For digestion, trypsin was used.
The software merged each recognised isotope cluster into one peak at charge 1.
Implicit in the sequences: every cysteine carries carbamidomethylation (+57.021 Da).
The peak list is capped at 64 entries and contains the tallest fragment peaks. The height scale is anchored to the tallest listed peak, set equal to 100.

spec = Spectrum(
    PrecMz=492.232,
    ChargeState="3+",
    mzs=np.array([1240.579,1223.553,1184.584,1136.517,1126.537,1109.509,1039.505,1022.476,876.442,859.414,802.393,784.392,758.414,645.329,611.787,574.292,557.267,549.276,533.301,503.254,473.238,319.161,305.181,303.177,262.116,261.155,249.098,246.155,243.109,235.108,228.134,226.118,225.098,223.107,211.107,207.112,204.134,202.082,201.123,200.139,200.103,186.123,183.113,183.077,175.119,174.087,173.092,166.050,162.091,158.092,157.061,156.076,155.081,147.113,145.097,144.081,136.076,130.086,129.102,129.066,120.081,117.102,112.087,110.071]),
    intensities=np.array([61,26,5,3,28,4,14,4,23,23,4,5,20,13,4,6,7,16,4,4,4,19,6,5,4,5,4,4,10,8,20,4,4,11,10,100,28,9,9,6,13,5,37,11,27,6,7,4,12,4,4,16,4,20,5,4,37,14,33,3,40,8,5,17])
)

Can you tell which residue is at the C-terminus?
R, arginine.

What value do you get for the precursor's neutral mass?
In daltons, 1473.674, from (m/z − 1.00728) × 3.

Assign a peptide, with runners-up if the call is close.
SFNSYGGGRPYNR (confidence 99%)

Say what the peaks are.
175.12 -> y1; 549.28 -> y4; 876.44 -> y8; 1039.51 -> y9; 1126.54 -> y10; 1240.58 -> y11; 235.11 -> b2; 158.09 -> y1-NH3; 802.39 -> y7-NH3; 859.41 -> y8-NH3; 1022.48 -> y9-NH3; 1109.51 -> y10-NH3; 1223.55 -> y11-NH3; 611.79 -> y11-H2O++; 207.11 -> a2; 174.09 -> internal NS-CO; 202.08 -> internal NS; 262.12 -> internal FN; 112.09 -> R-NH3 immonium; 120.08 -> F immonium; 136.08 -> Y immonium

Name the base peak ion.
The peak at m/z 207.112 is a2: the first 2 residues (SF), charge 1+, minus CO.

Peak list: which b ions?
b2.

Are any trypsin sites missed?
No site was missed.

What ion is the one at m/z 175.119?
At m/z 175.119 the ion is y1, which denotes the last residue (R), charge 1+.